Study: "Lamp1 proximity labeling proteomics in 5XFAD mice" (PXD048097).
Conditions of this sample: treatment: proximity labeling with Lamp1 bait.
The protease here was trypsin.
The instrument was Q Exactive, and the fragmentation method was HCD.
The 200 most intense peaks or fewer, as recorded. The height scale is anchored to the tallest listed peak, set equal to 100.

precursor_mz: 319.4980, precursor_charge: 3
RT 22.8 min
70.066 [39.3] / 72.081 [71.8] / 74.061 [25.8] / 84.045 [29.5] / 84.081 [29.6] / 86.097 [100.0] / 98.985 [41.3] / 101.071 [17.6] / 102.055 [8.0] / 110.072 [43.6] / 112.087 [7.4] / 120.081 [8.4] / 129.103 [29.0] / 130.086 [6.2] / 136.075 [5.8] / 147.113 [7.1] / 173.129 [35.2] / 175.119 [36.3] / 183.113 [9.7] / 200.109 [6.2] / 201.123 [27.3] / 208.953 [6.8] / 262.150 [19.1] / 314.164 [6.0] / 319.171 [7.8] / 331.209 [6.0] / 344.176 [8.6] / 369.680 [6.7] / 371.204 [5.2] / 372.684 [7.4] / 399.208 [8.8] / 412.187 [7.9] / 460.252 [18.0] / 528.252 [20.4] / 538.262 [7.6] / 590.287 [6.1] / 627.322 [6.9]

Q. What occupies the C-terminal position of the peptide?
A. Arginine (R).

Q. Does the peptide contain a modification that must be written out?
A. No, nothing to report.

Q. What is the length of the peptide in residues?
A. It has 8 residues.

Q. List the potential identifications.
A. TVEVEHSR [99%]

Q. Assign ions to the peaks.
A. 72.081: imm(V) | 110.072: imm(H) | 175.119: y1 | 173.129: a2 | 84.045: imm(E-18) | 201.123: b2 | 74.061: a1 | 528.252: y4 | 262.150: y2 | 183.113: b2-18 | 399.208: y3 | 102.055: imm(E) | 112.087: imm(R-17) | 627.322: y5 | 369.680: y6-18^2 | 200.109: y3^2 | 314.164: y5^2

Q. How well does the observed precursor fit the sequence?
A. The theoretical value, m/z 319.4980, yields a relative error of -0.1 ppm.

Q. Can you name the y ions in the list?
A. y1, y2, y3, y4 and y5.